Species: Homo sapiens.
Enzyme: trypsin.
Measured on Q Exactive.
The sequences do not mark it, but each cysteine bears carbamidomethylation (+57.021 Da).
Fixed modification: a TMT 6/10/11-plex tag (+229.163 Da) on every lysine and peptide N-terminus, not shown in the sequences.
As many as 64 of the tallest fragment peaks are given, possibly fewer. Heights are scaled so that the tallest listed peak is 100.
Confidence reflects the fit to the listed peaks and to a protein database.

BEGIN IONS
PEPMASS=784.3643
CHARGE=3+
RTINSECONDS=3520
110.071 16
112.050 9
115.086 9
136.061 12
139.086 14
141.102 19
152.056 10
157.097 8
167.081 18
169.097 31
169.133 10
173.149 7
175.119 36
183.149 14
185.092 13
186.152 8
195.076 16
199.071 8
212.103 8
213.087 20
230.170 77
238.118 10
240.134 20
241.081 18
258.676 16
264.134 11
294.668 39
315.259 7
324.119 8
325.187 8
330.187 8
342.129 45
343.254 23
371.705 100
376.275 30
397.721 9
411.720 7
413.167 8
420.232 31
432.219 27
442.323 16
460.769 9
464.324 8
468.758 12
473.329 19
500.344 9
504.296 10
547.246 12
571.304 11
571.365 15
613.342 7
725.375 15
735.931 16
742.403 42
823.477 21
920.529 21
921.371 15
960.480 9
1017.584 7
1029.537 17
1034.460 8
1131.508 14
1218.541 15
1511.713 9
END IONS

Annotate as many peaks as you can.
y1 +R = 175.119; y3 +QE = 432.219; y4 +D = 547.246; y7 +NME = 921.371; y8 +I = 1034.460; y9 +P = 1131.508; y10 +S = 1218.541; y13 +PPV = 1511.713; b3++ +SRD = 294.668; b4++ +A = 330.187; b3-NH3 = 571.304; b5-H3PO4 = 742.403; b5-H3PO4++ = 371.705; b6-H3PO4++ = 420.232; b7-H3PO4++ = 468.758; int. PIN = 325.187; intact tag = 230.170

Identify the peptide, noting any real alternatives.
SRDAT[Phospho]PPVSPINMEDQER (high, 90%)

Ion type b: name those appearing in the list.
b3 and b4.

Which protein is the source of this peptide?
Transcription factor JunB (JUNB, P17275), residues 251 to 268.

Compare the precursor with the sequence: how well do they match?
With a calculated m/z of 784.3682, the error comes to -5.0 ppm.

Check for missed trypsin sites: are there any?
1; cleavage was missed after R2.